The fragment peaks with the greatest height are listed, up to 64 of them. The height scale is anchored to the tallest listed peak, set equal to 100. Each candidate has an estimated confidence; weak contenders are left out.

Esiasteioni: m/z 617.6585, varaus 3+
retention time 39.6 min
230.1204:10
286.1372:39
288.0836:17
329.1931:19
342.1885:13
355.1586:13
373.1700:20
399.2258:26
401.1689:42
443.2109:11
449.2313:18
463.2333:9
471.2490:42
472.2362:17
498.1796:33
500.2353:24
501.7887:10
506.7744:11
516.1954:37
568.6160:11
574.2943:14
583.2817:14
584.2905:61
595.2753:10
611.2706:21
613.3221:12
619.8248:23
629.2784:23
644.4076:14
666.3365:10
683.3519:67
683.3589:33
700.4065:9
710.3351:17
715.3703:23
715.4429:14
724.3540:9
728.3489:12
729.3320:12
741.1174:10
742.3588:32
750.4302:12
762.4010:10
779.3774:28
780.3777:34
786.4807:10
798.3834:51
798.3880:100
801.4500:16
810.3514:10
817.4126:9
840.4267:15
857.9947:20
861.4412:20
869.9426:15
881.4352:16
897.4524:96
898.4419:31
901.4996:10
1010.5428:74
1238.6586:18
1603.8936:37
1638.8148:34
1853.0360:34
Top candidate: IVDDGIDILVDVNGHTR
Certainty: near certain
Formula: C79H131N23O28 | Monoisotopic mass: 1849.9534 Da | Intensity explained: 41% | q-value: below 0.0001 | Protein: protein O-GlcNAc transferase (CCNA_01164, A0A0H3C799) | Protein positions: 322-338
Marked peaks: y5 (584.29) | y6 (683.36) | y6^2 (342.19) | y7 (798.38) | y8 (897.45) | y8^2 (449.23) | y9 (1010.54) | y11 (1238.66) | y11^2 (619.82) | y14^2 (762.40) | y15 (1638.81) | b4 (443.21) | b5 (500.24) | b6 (613.32) | b7 (728.35) | y6-NH3 (666.34) | y7-H2O (780.38) | b7-H2O (710.34) | DDG internal (288.08) | GIDI internal (399.23) | DDGI internal (401.17)

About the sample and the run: The sample derives from Caulobacter vibrioides NA1000. The sample: strain: NA1000; material: whole cells. Digestion of the proteins employed trypsin. Note that the instrument was timsTOF Pro.